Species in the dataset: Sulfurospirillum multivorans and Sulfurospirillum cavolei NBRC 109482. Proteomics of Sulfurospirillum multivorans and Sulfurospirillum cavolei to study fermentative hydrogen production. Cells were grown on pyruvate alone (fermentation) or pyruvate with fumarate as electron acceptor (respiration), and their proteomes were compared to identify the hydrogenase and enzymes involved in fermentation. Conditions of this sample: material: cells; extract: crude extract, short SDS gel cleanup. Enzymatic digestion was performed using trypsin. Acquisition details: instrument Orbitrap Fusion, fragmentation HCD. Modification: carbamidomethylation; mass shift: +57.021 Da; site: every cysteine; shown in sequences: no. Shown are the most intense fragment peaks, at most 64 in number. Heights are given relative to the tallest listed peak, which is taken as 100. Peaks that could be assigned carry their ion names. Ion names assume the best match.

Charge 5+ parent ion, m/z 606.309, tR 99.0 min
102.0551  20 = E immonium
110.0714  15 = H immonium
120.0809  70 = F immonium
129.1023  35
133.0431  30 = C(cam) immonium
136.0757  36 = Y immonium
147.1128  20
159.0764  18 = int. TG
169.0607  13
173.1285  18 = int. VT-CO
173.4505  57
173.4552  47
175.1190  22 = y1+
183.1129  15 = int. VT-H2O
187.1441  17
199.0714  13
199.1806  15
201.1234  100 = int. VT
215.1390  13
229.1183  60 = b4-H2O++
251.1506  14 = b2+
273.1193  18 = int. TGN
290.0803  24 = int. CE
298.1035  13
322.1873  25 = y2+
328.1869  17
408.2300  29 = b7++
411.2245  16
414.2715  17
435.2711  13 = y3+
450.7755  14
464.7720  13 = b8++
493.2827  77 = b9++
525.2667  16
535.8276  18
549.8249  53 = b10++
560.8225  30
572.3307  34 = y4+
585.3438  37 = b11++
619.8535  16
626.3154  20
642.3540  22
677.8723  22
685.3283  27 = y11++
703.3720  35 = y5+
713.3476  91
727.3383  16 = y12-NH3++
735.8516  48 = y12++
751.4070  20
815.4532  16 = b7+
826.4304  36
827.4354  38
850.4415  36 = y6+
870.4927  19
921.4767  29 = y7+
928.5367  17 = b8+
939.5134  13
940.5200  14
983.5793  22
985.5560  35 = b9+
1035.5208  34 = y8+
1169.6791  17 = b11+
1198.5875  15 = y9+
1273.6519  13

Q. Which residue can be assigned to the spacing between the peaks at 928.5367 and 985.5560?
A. The gap amounts to 57.0193; the matching residue is glycine (G) at residue mass 57.0215.

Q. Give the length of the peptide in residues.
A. The peptide is 26 residues long.

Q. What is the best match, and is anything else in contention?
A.
1. LHSHLLNIGLACEVTGNYNAFMHIFR	99%
Another precursor seems to contribute: DLVTLGFEIISTGGTYK, 3+, precursor 605.33. Ions: y1+ 147.1128, b3+ 328.1869, y3+ 411.2245, y5+ 525.2667, y6+ 626.3154, y7+ 713.3476, y8+ 826.4304, y9+ 939.5134